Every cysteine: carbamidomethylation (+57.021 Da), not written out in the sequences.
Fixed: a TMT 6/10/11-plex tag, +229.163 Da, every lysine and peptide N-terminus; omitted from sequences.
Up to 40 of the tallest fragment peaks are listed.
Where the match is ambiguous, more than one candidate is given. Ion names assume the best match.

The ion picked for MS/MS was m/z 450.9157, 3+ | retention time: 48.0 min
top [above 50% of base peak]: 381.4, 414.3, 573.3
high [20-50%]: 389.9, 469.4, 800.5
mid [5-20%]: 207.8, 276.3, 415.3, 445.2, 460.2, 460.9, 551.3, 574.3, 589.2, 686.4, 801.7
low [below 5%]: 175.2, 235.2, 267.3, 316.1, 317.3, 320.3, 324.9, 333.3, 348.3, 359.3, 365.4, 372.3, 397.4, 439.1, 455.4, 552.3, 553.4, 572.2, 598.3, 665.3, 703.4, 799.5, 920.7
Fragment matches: 414.3 (y4), 573.3 (b3), 389.9 (y7++), 800.5 (b5), 469.4 (b6++), 445.2 (p-H2O+++), 574.3 (b3 M+1), 415.3 (y4 M+1), 276.3 (y5++), 551.3 (y5), 686.4 (b4), 207.8 (y4++), 460.2 (b6-H2O++), 589.2 (b9++), 333.3 (y6++), 665.3 (y6), 175.2 (y1), 552.3 (y5 M+1), 359.3 (b1)
Sequences that fit: {"EVDINHPAAR": "99%"}
Molecular formula: C55[13C]4H96N17[15N]O18 | Mass error: -0.1 ppm | Matched intensity: 74% | From protein: T-complex protein 1 subunit gamma (PAPYR_254, A0ABQ8UV95) | Measured neutral mass: 1349.725 Da | Stretches of unproven order: V2-D3, P7-A9

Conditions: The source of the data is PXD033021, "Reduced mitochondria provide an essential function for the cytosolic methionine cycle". Sample species: Paratrimastix pyriformis. Recorded for this sample: material: cells; tmt channels: differential centrifugation subcellular fractions (LOPIT). Enzymatic digestion was performed using trypsin. Spectra from Orbitrap Fusion, fragmentation method CID. Fragment m/z values are accurate only to about 0.5.